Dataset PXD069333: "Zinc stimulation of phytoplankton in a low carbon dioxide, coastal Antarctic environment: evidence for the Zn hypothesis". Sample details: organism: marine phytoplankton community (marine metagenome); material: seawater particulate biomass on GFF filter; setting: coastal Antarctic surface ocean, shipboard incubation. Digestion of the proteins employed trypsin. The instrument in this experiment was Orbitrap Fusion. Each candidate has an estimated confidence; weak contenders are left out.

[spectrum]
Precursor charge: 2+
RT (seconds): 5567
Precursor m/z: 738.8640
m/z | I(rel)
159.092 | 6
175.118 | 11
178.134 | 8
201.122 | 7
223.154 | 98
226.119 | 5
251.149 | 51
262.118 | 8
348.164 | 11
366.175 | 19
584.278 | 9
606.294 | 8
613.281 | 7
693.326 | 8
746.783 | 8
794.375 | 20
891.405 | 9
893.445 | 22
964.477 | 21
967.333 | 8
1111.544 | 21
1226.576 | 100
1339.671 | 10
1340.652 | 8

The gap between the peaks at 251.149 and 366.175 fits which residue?
The spacing of 115.026 matches aspartate (D), whose residue mass is 115.027.

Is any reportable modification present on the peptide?
No, there is none to report.

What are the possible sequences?
HIDFALSSPYGGGR
Confidence: confident

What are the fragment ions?
1226.576 [y12+]; 223.154 [a2+]; 251.149 [b2+]; 893.445 [y9+]; 964.477 [y10+]; 1111.544 [y11+]; 366.175 [b3+]; 175.118 [y1+]; 348.164 [b3-H2O+]; 584.278 [b5+]; 606.294 [y6+]; 693.326 [y7+]; 201.122 [internal LS]